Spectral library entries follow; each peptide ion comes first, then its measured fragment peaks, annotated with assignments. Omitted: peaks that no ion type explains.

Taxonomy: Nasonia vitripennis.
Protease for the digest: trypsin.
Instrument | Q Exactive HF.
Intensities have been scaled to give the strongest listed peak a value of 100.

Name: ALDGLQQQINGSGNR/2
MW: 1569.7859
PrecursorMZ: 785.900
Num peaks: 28
157.133 36 a2
175.119 70 y1
185.128 21 b2
200.140 13 int IN-CO
228.133 14 int IN
242.149 7 int LQ
286.139 31 int LDG
300.156 15 b3
346.185 18 y3
357.176 52 b4
433.216 16 y4
442.265 33 a5
470.263 17 b5
490.234 52 y5
542.263 26 y10-H2O++
587.252 8 y6-NH3
598.316 19 b6
604.278 99 y6
717.363 70 y7
776.901 28 p-H2O++
828.395 17 y8-NH3
845.422 74 y8
956.449 29 y9-NH3
973.480 100 y9
1084.506 36 y10-NH3
1101.539 91 y10
1271.653 25 y12
1386.687 19 y13
Conf.: very high, 99%

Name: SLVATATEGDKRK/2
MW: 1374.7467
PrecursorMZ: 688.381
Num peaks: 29
129.102 87 y1-H2O
143.118 9 int VA-CO
147.113 23 y1
171.113 35 int VA
173.092 9 int AT
173.128 56 a2
201.123 100 b2
254.150 8 int VAT-H2O
272.160 22 int VAT
300.191 61 b3
303.213 14 y2
371.230 18 b4
431.309 59 y3
494.264 9 y9-H2O++
503.265 16 y9++
525.302 12 b6-H2O
529.786 11 y10-H2O++
538.788 42 y10++
579.319 12 y11-H2O++
588.322 51 y11++
603.356 20 y5
615.327 9 b12++
679.373 34 p-H2O++
732.396 19 y6
833.446 52 y7
904.483 51 y8
1005.529 60 y9
1076.566 79 y10
1175.638 22 y11
Conf.: very high, 99%